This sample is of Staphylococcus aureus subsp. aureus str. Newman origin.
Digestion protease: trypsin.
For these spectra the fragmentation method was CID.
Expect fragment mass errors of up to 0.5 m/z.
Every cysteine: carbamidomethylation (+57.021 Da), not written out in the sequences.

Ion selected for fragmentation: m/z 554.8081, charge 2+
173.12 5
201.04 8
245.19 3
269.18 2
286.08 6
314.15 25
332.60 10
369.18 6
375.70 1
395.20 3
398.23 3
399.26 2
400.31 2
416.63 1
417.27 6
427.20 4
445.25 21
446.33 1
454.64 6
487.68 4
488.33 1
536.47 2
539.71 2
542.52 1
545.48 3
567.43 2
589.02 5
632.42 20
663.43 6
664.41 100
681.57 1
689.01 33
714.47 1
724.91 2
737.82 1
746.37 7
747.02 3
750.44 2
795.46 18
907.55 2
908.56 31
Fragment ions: [(395.20, "y3"), (664.41, "y6"), (332.60, "y6^2"), (795.46, "y7"), (398.23, "y7^2"), (908.56, "y8"), (201.04, "b2"), (314.15, "b3"), (445.25, "b4"), (427.20, "b4-H2O"), (173.12, "a2"), (286.08, "a3"), (417.27, "a4"), (446.33, "b4 M+1")]
Proposed peptide: TVLMPGDPLR(+10), probability 99%
PTMs: a heavy SILAC label on R10
Calculated mass: 1107.5986 Da
Bonds covered: 4 of 9
Source protein: Purine nucleoside phosphorylase DeoD-type (deoD, A0A0H3K9T7)
Location: 18-27
Species: Staphylococcus aureus
Observed mass: 1107.602 Da
Order taken from the database: T1-V2, P5-D7, P8-R10